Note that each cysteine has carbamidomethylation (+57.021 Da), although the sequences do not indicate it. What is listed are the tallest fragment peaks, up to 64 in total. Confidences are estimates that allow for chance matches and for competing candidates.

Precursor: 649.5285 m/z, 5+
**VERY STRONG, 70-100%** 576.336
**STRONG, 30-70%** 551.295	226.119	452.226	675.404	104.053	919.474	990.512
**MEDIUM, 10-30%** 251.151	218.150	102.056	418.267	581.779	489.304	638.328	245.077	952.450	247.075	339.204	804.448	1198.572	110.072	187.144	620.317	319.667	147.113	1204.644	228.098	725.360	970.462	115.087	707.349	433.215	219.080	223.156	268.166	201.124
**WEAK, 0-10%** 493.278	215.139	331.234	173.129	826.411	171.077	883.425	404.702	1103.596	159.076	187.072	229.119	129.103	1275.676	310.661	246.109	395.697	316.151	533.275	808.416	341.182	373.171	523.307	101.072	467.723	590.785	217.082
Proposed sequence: HLSNVSSTGSIDMVDSPQLATLADEVSASLAK (0.99)
Modified residues: none | Calculated mass: 3242.5977 Da | Precursor mass error: +2.6 ppm | Bond coverage: 22 of 31 | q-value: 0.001 | Protein match: Microtubule-associated protein tau (MAPT, P10636) | Residues: 724-755 | Protein's organism: Homo sapiens | Order not fixed by the main ion series: H1-L2, S3-N4, I11-D12, M13-L19
Fragment matches:
mz,ion
101.072,imm. Q
102.056,imm. E
104.053,imm. M
110.072,imm. H
129.103,y1-H2O
147.113,y1
159.076,TG internal
187.072,AD internal
187.144,TL-CO internal
201.124,y2-NH3
215.139,TL internal
217.082,DE-CO internal
218.150,y2
219.080,DM-CO internal
223.156,a2
226.119,PQ internal
228.098,STG-H2O internal
229.119,ID internal
245.077,DE internal
246.109,STG internal
247.075,DM internal
251.151,b2
310.661,b6-H2O²⁺
316.151,SID internal
319.667,b6²⁺
331.234,y3
339.204,PQL internal
373.171,GSID internal
404.702,b8-H2O²⁺
418.267,y4
433.215,b9-H2O²⁺
452.226,b4
489.304,y5
551.295,b5
576.336,y6
590.785,b12-H2O²⁺
620.317,b6-H2O
638.328,b6
675.404,y7
707.349,b7-H2O
725.360,b7
804.448,y8
826.411,b8
883.425,b9
919.474,y9
952.450,b10-H2O
970.462,b10
990.512,y10
1103.596,y11
1198.572,b12
1204.644,y12
1275.676,y13

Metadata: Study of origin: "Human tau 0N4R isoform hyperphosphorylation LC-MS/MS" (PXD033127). Sample: Homo sapiens. Recorded for this sample: material: recombinant tau 0N4R protein; genotype: wild type tau; treatment: PKA then GSK-3beta phosphorylation. The sample was digested using trypsin. The measurements were made on Q Exactive.